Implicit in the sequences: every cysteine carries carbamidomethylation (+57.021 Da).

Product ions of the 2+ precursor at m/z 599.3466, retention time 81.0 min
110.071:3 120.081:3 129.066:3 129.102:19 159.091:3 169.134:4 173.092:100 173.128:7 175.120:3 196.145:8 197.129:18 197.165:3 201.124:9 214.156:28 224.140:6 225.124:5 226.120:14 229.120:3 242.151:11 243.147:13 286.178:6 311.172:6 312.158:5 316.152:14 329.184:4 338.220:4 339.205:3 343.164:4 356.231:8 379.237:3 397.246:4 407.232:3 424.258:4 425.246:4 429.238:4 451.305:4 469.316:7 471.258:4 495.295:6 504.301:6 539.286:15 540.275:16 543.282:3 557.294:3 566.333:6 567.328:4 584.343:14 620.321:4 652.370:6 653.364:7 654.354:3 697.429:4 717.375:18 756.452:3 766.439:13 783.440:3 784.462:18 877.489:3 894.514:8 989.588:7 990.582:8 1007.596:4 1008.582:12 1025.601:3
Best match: QLSLDINKLPG (confident)
Chemical formula: C53H92N14O17
Mass error: +1.8 ppm
Observed mass: 1196.679 Da
Peptide ends: one end was not made by the enzyme
Order not shown by the fragments: Q1-L2, L4-D5, I6-K8, P10-G11
Peak annotations:
110.071 3 ?
120.081 3 ?
129.066 3 ?
129.102 19 ?
159.091 3 ?
169.134 4 ?
173.092 100 y2
173.128 7 internal-LS-CO
175.120 3 ?
196.145 8 ?
197.129 18 ?
197.165 3 ?
201.124 9 internal-LS
214.156 28 a2
224.140 6 b2-H2O
225.124 5 b2-NH3
226.120 14 ?
229.120 3 internal-LD
242.151 11 b2
243.147 13 internal-NK
286.178 6 y3
311.172 6 b3-H2O
312.158 5 b3-NH3
316.152 14 internal-SLD
329.184 4 b3
338.220 4 ?
339.205 3 ?
343.164 4 internal-DIN
356.231 8 internal-INK
379.237 3 ?
397.246 4 y4-NH3
407.232 3 ?
424.258 4 b4-H2O
425.246 4 b4-NH3
429.238 4 internal-LSLD
451.305 4 ?
469.316 7 internal-INKL
471.258 4 internal-DINK
495.295 6 ?
504.301 6 b9-H2O(2+)
539.286 15 b5-H2O
540.275 16 b5-NH3
543.282 3 ?
557.294 3 b5
566.333 6 ?
567.328 4 ?
584.343 14 ?
620.321 4 ?
652.370 6 b6-H2O
653.364 7 ?
654.354 3 ?
697.429 4 ?
717.375 18 ?
756.452 3 ?
766.439 13 ?
783.440 3 ?
784.462 18 ?
877.489 3 ?
894.514 8 b8-H2O
989.588 7 ?
990.582 8 ?
1007.596 4 b9-H2O
1008.582 12 b9-NH3
1025.601 3 b9

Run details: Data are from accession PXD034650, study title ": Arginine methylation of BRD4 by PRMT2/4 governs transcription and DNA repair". Organism of origin: Homo sapiens. The study asks how PRMT2/4-mediated arginine methylation regulates BRD4 in transcription and DNA repair. Myc-BRD4 expressed in HEK293T cells was immunoprecipitated, gel-separated and digested to map arginine methylation sites by LC-MS/MS. Recorded for this sample: strain: HEK293T; material: Myc-BRD4 immunoprecipitate gel band; genotype: overexpression of Myc-BRD4. Digest: trypsin. MS2 spectra: HCD, acquired on Orbitrap Fusion Lumos.